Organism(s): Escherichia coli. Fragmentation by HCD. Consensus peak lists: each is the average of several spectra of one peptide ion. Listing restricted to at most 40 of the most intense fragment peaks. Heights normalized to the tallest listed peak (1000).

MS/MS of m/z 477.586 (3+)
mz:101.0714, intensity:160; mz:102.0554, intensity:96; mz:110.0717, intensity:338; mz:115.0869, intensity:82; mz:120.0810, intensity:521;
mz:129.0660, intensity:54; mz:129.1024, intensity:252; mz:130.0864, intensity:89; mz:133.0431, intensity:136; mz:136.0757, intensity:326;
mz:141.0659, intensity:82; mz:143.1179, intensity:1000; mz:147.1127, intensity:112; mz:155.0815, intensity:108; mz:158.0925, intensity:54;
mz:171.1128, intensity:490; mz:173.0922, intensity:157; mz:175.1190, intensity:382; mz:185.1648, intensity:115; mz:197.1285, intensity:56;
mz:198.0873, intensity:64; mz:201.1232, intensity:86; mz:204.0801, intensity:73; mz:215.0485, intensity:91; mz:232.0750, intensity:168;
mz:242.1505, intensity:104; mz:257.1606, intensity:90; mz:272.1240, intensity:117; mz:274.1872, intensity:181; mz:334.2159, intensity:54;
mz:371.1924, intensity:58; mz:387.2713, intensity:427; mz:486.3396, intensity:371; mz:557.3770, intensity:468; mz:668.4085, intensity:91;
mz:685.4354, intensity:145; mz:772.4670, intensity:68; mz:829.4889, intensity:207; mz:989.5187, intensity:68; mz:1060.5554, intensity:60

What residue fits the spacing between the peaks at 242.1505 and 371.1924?
Spacing 129.0419 -> glutamate (E), residue mass 129.0426.

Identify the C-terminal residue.
Arginine (R).

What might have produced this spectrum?
AVAEAC[+57.0215]GSQAVIVR
Posterior probability: 0.99
Other possibilities: -

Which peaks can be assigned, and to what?
101.0714 (immonium Q), 102.0554 (immonium E), 133.0431 (immonium C(cam)), 143.1179 (a2), 158.0925 (y1-NH3), 171.1128 (b2), 175.1190 (y1), 204.0801 (int(AC[+57.0215]-CO)), 232.0750 (int(AC[+57.0215])), 242.1505 (b3), 257.1606 (y2-NH3), 272.1240 (int(AEA)), 274.1872 (y2), 371.1924 (b4), 387.2713 (y3), 486.3396 (y4), 557.3770 (y5), 668.4085 (y6-NH3), 685.4354 (y6), 772.4670 (y7), 829.4889 (y8), 989.5187 (y9), 1060.5554 (y10)

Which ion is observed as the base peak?
m/z 143.1179 corresponds to a2, i.e. the first 2 residues (AV), charge 1+, minus CO.

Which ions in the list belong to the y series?
y1, y2, y3, y4, y5, y6, y7, y8, y9 and y10.